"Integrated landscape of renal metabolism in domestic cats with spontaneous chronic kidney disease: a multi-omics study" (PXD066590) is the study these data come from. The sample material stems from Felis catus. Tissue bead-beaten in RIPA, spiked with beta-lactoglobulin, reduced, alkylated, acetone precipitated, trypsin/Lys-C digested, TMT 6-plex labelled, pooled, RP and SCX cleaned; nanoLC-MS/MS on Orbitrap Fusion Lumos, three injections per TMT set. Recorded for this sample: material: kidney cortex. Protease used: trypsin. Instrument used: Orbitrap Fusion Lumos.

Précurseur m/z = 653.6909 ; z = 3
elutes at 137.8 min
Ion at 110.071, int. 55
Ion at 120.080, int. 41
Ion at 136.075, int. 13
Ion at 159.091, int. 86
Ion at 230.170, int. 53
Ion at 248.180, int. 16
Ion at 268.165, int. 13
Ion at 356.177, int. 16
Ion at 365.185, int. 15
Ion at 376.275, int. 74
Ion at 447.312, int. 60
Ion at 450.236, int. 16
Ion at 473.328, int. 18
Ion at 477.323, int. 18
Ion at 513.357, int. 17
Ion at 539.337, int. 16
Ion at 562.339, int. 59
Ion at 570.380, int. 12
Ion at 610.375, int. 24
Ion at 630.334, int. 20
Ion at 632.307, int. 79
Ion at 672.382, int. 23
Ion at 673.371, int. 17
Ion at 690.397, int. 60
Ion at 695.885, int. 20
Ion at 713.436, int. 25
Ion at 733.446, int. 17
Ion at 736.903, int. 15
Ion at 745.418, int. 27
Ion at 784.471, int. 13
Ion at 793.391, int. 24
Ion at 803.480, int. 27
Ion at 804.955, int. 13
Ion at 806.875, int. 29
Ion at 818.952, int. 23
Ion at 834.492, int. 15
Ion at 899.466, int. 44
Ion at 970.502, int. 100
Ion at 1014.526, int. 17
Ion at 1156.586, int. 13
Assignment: (+229.16)-DSAEPLGAWLQDAK(+229.16) [almost certain]
Modified residues: a TMT 6/10/11-plex tag on the N-terminus and a TMT 6/10/11-plex tag on K14; Chemical formula: C82[13C]8H141N19[15N]2O27; Calculated mass: 1958.0515 Da; Matched intensity: 57%; Cleavages seen: 8 of 13; Taxon: Felis catus; Measured neutral mass: 1958.051 Da
Annotation: y1+ at 376.275, y2+ at 447.312, y3+ at 562.339, y4+ at 690.397, y5+ at 803.480, b4+ at 632.307, b7+ at 899.466, b8+ at 970.502, b9+ at 1156.586, y4-H2O+ at 672.382, y4-NH3+ at 673.371, int(PLG) at 268.165, imm W at 159.091, cleaved tag at 230.170